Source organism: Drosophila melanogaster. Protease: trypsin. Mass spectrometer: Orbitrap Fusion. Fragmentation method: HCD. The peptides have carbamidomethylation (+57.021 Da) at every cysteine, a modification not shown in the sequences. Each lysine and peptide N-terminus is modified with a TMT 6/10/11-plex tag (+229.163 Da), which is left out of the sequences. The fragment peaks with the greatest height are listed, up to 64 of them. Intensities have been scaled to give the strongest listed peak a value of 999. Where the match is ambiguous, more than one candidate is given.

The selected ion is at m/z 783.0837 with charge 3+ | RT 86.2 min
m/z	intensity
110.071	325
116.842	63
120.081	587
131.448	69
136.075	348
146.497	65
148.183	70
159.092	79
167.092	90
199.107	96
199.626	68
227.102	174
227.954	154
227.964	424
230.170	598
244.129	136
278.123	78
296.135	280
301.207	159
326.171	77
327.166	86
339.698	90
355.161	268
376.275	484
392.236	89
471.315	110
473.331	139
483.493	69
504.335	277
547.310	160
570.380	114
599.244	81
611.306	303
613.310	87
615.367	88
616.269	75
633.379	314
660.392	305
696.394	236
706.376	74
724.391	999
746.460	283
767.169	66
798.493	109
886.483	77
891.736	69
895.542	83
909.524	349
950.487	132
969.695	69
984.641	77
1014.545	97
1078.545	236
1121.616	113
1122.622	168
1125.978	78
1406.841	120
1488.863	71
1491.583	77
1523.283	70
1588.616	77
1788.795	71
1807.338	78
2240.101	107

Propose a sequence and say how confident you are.
FM(ox)SIPEQFNVYLEQK
Estimated confidence: confident, 99%

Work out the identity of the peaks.
y1 (376.275) | y2 (504.335) | y3 (633.379) | y4 (746.460) | y5 (909.524) | b3 (611.306) | b4 (724.391) | b6 (950.487) | b7 (1078.545) | y3-18 (615.367) | b3-64 (547.310) | b4-64 (660.392) | b4-18 (706.376) | b6-64 (886.483) | b7-64 (1014.545) | a4 (696.394) | PE-28 internal (199.107) | PE internal (227.102) | PEQ internal (355.161) | PEQFN internal (616.269) | immonium F (120.081) | immonium Y (136.075) | whole tag (230.170)

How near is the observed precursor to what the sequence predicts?
Using the theoretical m/z of 783.0851, one obtains an error of -1.8 ppm.

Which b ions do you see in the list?
b3, b4, b6 and b7.